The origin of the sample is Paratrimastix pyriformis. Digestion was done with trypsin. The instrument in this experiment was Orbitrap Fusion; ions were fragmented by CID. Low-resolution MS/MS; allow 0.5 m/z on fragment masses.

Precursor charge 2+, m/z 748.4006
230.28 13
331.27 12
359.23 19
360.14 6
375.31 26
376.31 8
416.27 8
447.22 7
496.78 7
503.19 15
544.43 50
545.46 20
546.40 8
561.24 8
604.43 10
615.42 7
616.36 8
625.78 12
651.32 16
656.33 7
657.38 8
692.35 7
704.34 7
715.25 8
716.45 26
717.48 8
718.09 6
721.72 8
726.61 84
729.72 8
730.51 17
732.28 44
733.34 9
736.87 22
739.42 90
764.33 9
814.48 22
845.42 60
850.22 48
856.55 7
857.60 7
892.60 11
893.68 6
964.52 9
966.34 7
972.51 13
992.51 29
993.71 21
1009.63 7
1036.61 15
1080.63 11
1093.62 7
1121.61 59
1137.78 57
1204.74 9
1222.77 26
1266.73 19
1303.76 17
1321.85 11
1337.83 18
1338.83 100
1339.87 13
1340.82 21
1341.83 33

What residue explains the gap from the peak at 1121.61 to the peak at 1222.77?
A residue mass of 101.05, that of threonine (T), matches the observed gap of 101.16.

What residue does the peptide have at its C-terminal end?
That is arginine (R).

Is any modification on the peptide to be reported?
Yes. Mods: a TMT 6/10/11-plex tag on the N-terminus.

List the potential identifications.
  [+229.1629]-EGSTQLFETVR | near certain, 99%

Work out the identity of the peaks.
- precursor-18(2+), 739.42
- b6, 845.42
- b8, 1121.61
- y10, 1137.78
- b5, 732.28
- b7, 992.51
- b9, 1222.77
- y3, 375.31
- b1, 359.23
- b10-18, 1303.76
- y5, 651.32
- b3, 503.19
- a1, 331.27
- b10, 1321.85
- y7, 892.60
- y9, 1080.63
- b4, 604.43
- y6, 764.33
- a7, 964.52
- b5 isotope, 733.34
- b9-18, 1204.74
- b5-17, 715.25
- b2, 416.27
- y3 isotope, 376.31
- a5, 704.34
- a8, 1093.62
- y7 isotope, 893.68
- b1 isotope, 360.14

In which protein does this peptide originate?
CCDC77 protein (PAPYR_1818, A0ABQ8UTF5), residues 183 to 193.

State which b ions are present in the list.
b1, b2, b3, b4, b5, b6, b7, b8, b9 and b10.